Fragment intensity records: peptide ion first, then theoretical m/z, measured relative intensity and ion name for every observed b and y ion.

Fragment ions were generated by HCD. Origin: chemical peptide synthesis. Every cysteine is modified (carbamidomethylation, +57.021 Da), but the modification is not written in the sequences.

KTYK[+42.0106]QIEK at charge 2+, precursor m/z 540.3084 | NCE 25
m/z:147.1128 int:34 label:y(1)
m/z:230.1499 int:12 label:b(2)
m/z:276.1554 int:20 label:y(2)
m/z:346.1923 int:4 label:b(5)++
m/z:389.2395 int:7 label:y(3)
m/z:393.2133 int:4 label:b(3)
m/z:402.7343 int:2 label:b(6)++
m/z:425.7371 int:4 label:y(6)++
m/z:467.2556 int:4 label:b(7)++
m/z:476.2609 int:9 label:y(7)++
m/z:517.2980 int:9 label:y(4)
m/z:563.3188 int:7 label:b(4)
m/z:687.4036 int:15 label:y(5)
m/z:691.3774 int:11 label:b(5)
m/z:804.4614 int:17 label:b(6)
m/z:850.4669 int:45 label:y(6)
m/z:933.5040 int:39 label:b(7)
m/z:951.5146 int:100 label:y(7)

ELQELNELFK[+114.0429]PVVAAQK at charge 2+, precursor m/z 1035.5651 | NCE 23
m/z:147.1128 int:2 label:y(1)
m/z:275.1714 int:8 label:y(2)
m/z:346.2085 int:18 label:y(3)
m/z:371.1925 int:9 label:b(3)
m/z:417.2456 int:36 label:y(4)
m/z:500.2351 int:17 label:b(4)
m/z:516.3140 int:15 label:y(5)
m/z:613.3192 int:22 label:b(5)
m/z:712.4352 int:100 label:y(7)
m/z:727.3621 int:11 label:b(6)
m/z:729.4092 int:2 label:y(12)++
m/z:785.9512 int:6 label:y(13)++
m/z:850.4725 int:15 label:y(14)++
m/z:856.4047 int:21 label:b(7)
m/z:898.4831 int:3 label:b(15)++
m/z:914.5018 int:16 label:y(15)++
m/z:954.5731 int:47 label:y(8)
m/z:962.5124 int:7 label:b(16)++
m/z:969.4888 int:25 label:b(8)
m/z:971.0438 int:2 label:y(16)++
m/z:1101.6415 int:50 label:y(9)
m/z:1116.5571 int:26 label:b(9)
m/z:1214.7256 int:32 label:y(10)
m/z:1343.7682 int:16 label:y(11)
m/z:1358.6951 int:36 label:b(10)
m/z:1457.8110 int:30 label:y(12)
m/z:1554.8163 int:3 label:b(12)
m/z:1570.8951 int:8 label:y(13)
m/z:1653.8846 int:9 label:b(13)
m/z:1699.9377 int:3 label:y(14)
m/z:1724.9218 int:5 label:b(14)

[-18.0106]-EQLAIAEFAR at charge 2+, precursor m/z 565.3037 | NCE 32
m/z:175.1190 int:8 label:y(1)
m/z:240.0979 int:25 label:b(2)
m/z:246.1561 int:4 label:y(2)
m/z:353.1819 int:89 label:b(3)
m/z:353.6978 int:2 label:y(6)++
m/z:393.2245 int:15 label:y(3)
m/z:424.2191 int:48 label:b(4)
m/z:522.2671 int:18 label:y(4)
m/z:537.3031 int:6 label:b(5)
m/z:593.3042 int:100 label:y(5)
m/z:608.3402 int:2 label:b(6)
m/z:706.3882 int:50 label:y(6)
m/z:777.4254 int:29 label:y(7)
m/z:890.5094 int:7 label:y(8)

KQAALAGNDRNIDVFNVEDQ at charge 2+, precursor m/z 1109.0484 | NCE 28
m/z:147.0764 int:12 label:y(1)
m/z:257.1608 int:12 label:b(2)
m/z:262.1034 int:19 label:y(2)
m/z:328.1979 int:12 label:b(3)
m/z:391.1460 int:19 label:y(3)
m/z:399.2350 int:12 label:b(4)
m/z:490.2144 int:19 label:y(4)
m/z:512.3191 int:25 label:b(5)
m/z:583.3562 int:25 label:b(6)
m/z:604.2573 int:12 label:y(5)
m/z:684.3549 int:12 label:b(13)++
m/z:733.8892 int:12 label:b(14)++
m/z:751.3257 int:25 label:y(6)
m/z:807.4233 int:25 label:b(15)++
m/z:850.3941 int:12 label:y(7)
m/z:864.4448 int:62 label:b(16)++
m/z:869.4476 int:12 label:b(9)
m/z:913.9790 int:81 label:b(17)++
m/z:978.5003 int:56 label:b(18)++
m/z:1036.0138 int:100 label:b(19)++
m/z:1045.0009 int:12 label:y(19)++
m/z:1252.6757 int:12 label:b(12)
m/z:1348.6492 int:6 label:y(11)
m/z:1367.7026 int:19 label:b(13)
m/z:1466.7710 int:12 label:b(14)

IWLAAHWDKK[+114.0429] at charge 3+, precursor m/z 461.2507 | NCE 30
m/z:261.1557 int:23 label:y(1)
m/z:300.1707 int:38 label:b(2)
m/z:389.2507 int:15 label:y(2)
m/z:413.2547 int:2 label:b(3)
m/z:414.2116 int:43 label:y(5)++
m/z:449.7301 int:27 label:y(6)++
m/z:485.2487 int:45 label:y(7)++
m/z:504.2776 int:16 label:y(3)
m/z:541.7907 int:100 label:y(8)++
m/z:634.8304 int:58 label:y(9)++
m/z:690.3569 int:45 label:y(4)
m/z:827.4158 int:26 label:y(5)
m/z:898.4530 int:19 label:y(6)
m/z:969.4901 int:27 label:y(7)
m/z:1082.5741 int:3 label:y(8)

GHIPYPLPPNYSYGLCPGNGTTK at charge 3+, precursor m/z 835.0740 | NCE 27
m/z:147.1128 int:5 label:y(1)
m/z:195.0876 int:16 label:b(2)
m/z:308.1717 int:36 label:b(3)
m/z:333.1739 int:5 label:b(6)++
m/z:337.6770 int:7 label:y(7)++
m/z:406.2296 int:5 label:y(4)
m/z:417.6924 int:5 label:y(8)++
m/z:438.2423 int:4 label:b(8)++
m/z:568.2878 int:10 label:b(5)
m/z:625.3218 int:5 label:b(11)++
m/z:665.3406 int:8 label:b(6)
m/z:668.8379 int:4 label:b(12)++
m/z:674.3468 int:69 label:y(7)
m/z:778.4246 int:44 label:b(7)
m/z:778.8802 int:5 label:b(14)++
m/z:834.3774 int:35 label:y(8)
m/z:835.4223 int:50 label:b(15)++
m/z:863.3987 int:100 label:y(16)++
m/z:875.4774 int:3 label:b(8)
m/z:915.4376 int:6 label:b(16)++
m/z:947.4615 int:5 label:y(9)
m/z:1004.4830 int:36 label:y(10)
m/z:1086.5731 int:5 label:b(10)
m/z:1167.5463 int:12 label:y(11)
m/z:1254.5784 int:11 label:y(12)
m/z:1417.6416 int:5 label:y(13)
m/z:1628.7373 int:5 label:y(15)

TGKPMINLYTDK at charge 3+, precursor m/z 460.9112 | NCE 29
m/z:147.1128 int:22 label:y(1)
m/z:262.1397 int:21 label:y(2)
m/z:287.1714 int:8 label:b(3)
m/z:363.1874 int:52 label:y(3)
m/z:384.2242 int:20 label:b(4)
m/z:515.2646 int:100 label:b(5)
m/z:526.2507 int:85 label:y(4)
m/z:628.3487 int:29 label:b(6)
m/z:639.3348 int:37 label:y(5)
m/z:640.3394 int:10 label:y(11)++
m/z:742.3916 int:32 label:b(7)
m/z:753.3777 int:64 label:y(6)
m/z:855.4757 int:3 label:b(8)
m/z:866.4618 int:11 label:y(7)

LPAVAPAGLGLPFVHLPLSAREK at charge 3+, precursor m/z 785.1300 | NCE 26
m/z:147.1128 int:2 label:y(1)
m/z:211.1441 int:10 label:b(2)
m/z:282.1812 int:12 label:b(3)
m/z:381.2496 int:17 label:b(4)
m/z:452.2867 int:32 label:b(5)
m/z:525.8063 int:6 label:y(9)++
m/z:697.4012 int:6 label:y(12)++
m/z:720.9218 int:12 label:b(15)++
m/z:777.4637 int:11 label:b(16)++
m/z:782.4539 int:6 label:y(14)++
m/z:800.4625 int:31 label:y(7)
m/z:847.5036 int:2 label:b(10)
m/z:867.5067 int:6 label:y(16)++
m/z:913.5466 int:4 label:y(8)
m/z:951.5516 int:100 label:y(18)++
m/z:960.5877 int:4 label:b(11)
m/z:987.0702 int:47 label:y(19)++
m/z:1036.6044 int:9 label:y(20)++
m/z:1050.6055 int:8 label:y(9)
m/z:1072.1229 int:16 label:y(21)++
m/z:1120.6493 int:3 label:y(22)++
m/z:1204.7089 int:2 label:b(13)
m/z:1393.7950 int:7 label:y(12)

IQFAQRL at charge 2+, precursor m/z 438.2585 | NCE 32
m/z:132.1019 int:18 label:y(1)
m/z:242.1499 int:16 label:b(2)
m/z:288.2030 int:3 label:y(2)
m/z:372.7112 int:16 label:b(6)++
m/z:381.7165 int:1 label:y(6)++
m/z:389.2183 int:2 label:b(3)
m/z:416.2616 int:7 label:y(3)
m/z:487.2987 int:26 label:y(4)
m/z:634.3671 int:100 label:y(5)
m/z:762.4257 int:25 label:y(6)

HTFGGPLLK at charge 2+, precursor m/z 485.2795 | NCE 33
m/z:147.1128 int:100 label:y(1)
m/z:239.1139 int:54 label:b(2)
m/z:260.1969 int:39 label:y(2)
m/z:299.1426 int:13 label:b(6)++
m/z:470.3337 int:17 label:y(4)
m/z:500.2252 int:67 label:b(5)
m/z:527.3552 int:8 label:y(5)
m/z:584.3766 int:28 label:y(6)
m/z:597.2780 int:7 label:b(6)
m/z:710.3621 int:56 label:b(7)
m/z:731.4450 int:65 label:y(7)
m/z:823.4461 int:12 label:b(8)
m/z:832.4927 int:65 label:y(8)

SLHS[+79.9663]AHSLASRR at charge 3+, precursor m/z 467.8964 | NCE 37
m/z:175.1190 int:100 label:y(1)
m/z:201.1234 int:21 label:b(2)
m/z:253.0940 int:5 label:b(4)++
m/z:301.6903 int:8 label:y(5)++
m/z:338.1823 int:5 label:b(3)
m/z:345.2063 int:20 label:y(6)++
m/z:413.7357 int:27 label:y(7)++
m/z:418.2521 int:12 label:y(3)
m/z:449.2543 int:38 label:y(8)++
m/z:489.2892 int:24 label:y(4)
m/z:602.3733 int:9 label:y(5)
m/z:689.4053 int:14 label:y(6)